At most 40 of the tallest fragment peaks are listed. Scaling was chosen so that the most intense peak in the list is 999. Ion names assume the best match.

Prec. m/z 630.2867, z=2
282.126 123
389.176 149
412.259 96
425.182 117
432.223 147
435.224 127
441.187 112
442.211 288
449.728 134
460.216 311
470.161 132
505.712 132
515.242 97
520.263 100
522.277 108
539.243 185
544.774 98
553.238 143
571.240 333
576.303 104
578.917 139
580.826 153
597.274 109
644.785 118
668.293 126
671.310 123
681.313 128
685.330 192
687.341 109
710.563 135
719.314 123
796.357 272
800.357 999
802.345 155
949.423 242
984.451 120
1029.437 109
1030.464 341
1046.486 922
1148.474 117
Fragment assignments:
800.357 y9
389.176 b4
460.216 b5
671.310 b8
1030.464 b12
571.240 y6-H2O
442.211 b5-H2O
432.223 a5
Possible sequences:
* FSPGAPGGSGSQPN 0.60
Precursor neutral mass: 1258.559 Da

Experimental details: The sample analysed here came from Homo sapiens. The digestion used trypsin. The instrument was timsTOF Pro. Fragments with a clear isotope pattern were recalculated as singly charged ions.